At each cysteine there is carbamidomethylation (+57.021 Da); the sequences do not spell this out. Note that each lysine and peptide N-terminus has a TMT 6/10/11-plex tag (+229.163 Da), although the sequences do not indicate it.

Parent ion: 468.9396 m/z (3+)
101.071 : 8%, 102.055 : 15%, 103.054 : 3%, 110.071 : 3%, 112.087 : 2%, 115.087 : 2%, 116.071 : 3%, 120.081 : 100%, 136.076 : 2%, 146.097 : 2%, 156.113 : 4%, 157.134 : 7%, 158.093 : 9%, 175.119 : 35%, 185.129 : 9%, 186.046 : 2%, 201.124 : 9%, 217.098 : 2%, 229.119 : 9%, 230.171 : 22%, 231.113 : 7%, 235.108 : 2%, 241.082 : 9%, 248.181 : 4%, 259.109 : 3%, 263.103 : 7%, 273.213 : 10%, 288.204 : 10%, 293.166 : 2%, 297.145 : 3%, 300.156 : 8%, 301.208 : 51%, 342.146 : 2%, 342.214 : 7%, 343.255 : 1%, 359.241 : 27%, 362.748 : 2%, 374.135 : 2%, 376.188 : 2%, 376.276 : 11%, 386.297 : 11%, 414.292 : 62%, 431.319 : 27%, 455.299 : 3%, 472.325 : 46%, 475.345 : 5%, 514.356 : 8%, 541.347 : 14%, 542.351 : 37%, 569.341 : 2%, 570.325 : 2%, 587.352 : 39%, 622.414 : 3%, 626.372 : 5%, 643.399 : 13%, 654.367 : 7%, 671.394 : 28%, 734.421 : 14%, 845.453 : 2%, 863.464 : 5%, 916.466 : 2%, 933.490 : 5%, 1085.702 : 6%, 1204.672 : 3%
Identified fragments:
- immonium F, 120.081
- b2, 414.292
- b1, 301.208
- y4, 472.325
- y5, 587.352
- b3, 542.351
- y1, 175.119
- b4, 671.394
- y3, 359.241
- intact tag, 230.171
- immonium E, 102.055
- y6, 734.421
- a4, 643.399
- a2, 386.297
- a1, 273.213
- y2, 288.204
- y1-NH3, 158.093
- internal-DL, 229.119
- internal-LA, 185.129
- internal-DL-CO, 201.124
- immonium Q, 101.071
- a3, 514.356
- internal-DLA, 300.156
- b4-NH3, 654.367
- internal-LA-CO, 157.134
- y3-NH3, 342.214
- internal-FD, 263.103
- y7, 863.464
- b6, 933.490
- y4-NH3, 455.299
- internal-FD-CO, 235.108
- internal-FDL, 376.188
- y7-H2O, 845.453
- b6-NH3, 916.466
- immonium R-NH3, 112.087
- y5-NH3, 570.325
- y5-H2O, 569.341
Best candidate: ALQEFDLALR [high]
Chemical formula: C61[13C]4H106N15[15N]O18
Share of listed intensity explained: 83%
Organism: Homo sapiens
Observed mass: 1403.797 Da
Stretches of unproven order: none

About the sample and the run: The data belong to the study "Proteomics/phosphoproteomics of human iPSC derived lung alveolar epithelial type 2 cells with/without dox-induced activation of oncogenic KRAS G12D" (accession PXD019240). The sample originates from Homo sapiens. Experimental condition: strain: iPSC line with NKX2-1 GFP and SFTPC tdTomato reporters; material: iPSC-derived alveolar epithelial type 2 cells; genotype: doxycycline-inducible KRAS G12D in AAVS1; extract: whole proteome; tmt mix: doxycycline vs vehicle. Protease: trypsin. The instrument in this experiment was Q Exactive HF-X. Peaks come from MaxQuant's processed lists, in which most multiply charged fragments are given as 1+.